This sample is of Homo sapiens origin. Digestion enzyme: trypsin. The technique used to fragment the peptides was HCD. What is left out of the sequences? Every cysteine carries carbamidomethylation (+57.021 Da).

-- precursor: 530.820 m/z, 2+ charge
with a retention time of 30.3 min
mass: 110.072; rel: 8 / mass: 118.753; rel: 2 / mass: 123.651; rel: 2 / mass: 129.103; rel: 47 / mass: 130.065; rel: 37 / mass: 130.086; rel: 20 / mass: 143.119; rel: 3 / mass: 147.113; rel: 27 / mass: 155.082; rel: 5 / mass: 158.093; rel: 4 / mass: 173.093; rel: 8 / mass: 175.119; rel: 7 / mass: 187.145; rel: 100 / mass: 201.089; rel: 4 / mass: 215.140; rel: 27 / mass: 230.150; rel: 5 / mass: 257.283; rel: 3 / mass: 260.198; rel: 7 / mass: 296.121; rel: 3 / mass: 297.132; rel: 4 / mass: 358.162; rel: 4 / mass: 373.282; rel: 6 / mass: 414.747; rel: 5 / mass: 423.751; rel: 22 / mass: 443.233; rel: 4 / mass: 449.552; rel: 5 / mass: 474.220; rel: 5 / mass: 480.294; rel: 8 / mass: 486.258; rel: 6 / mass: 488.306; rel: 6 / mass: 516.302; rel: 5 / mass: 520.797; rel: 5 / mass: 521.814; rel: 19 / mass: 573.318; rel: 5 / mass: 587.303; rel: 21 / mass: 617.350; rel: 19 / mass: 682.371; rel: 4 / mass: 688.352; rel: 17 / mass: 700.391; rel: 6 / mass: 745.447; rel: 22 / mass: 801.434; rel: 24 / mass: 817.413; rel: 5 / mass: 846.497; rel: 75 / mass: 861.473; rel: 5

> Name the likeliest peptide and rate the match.
TLTKEDIIK
Confidence: 90%

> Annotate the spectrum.
147.113: y1+; 260.198: y2+; 373.282: y3+; 488.306: y4+; 617.350: y5+; 745.447: y6+; 846.497: y7+; 423.751: y7++; 480.294: y8++; 215.140: b2+; 573.318: b5+; 688.352: b6+; 801.434: b7+; 129.103: y1-H2O+; 130.086: y1-NH3+; 414.747: y7-H2O++; 187.145: a2+; 521.814: precursor-H2O++; 230.150: int. TK; 358.162: int. EDI; 474.220: int. TKED; 486.258: int. KEDI

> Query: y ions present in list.
y1, y2, y3, y4, y5, y6, y7 and y8.

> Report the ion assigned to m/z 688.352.
m/z 688.352, ion b6+, the first 6 residues (TLTKED), charge 1+.

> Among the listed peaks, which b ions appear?
b2, b5, b6 and b7.